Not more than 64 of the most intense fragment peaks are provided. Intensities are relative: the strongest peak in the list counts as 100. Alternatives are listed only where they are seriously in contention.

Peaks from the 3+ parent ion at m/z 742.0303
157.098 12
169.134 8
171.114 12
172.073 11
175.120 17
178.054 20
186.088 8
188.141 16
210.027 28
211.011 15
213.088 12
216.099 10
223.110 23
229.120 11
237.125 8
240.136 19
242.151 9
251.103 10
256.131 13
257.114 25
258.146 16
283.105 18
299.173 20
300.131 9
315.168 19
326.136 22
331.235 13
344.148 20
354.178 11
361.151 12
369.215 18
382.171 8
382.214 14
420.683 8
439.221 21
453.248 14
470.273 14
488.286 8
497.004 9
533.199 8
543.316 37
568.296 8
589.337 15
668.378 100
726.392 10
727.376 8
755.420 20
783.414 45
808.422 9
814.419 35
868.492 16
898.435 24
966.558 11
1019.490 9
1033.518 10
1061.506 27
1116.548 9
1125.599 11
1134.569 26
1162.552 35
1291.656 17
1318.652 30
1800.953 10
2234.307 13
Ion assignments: 175.12 y1 +R, 488.29 y4 +ALT[Formyl], 589.34 y5 +T, 726.39 y6 +H, 783.41 y7 +G, 898.44 y8 +D, 1061.51 y9 +Y, 1162.55 y10 +T, 1318.65 y12 +GV, 251.10 b2 +YS, 470.27 y4-H2O, 361.15 b3-H2O, 533.20 b5-NH3, 223.11 a2, 240.14 internal VSA-H2O, 258.15 internal VSA, 300.13 internal QGN, 315.17 internal SAVG
Matches: {"YSQGNVSAVGVTYDGHTALT[Formyl]R": 0.85, "none of these": 0.15}
Calculated mass: 2223.0556 Da; Error: +6.0 ppm; Cleavages seen: 10 of 20; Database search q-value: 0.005; Observed mass: 2223.069 Da

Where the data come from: Protease used: trypsin. Measured on Q Exactive (HCD).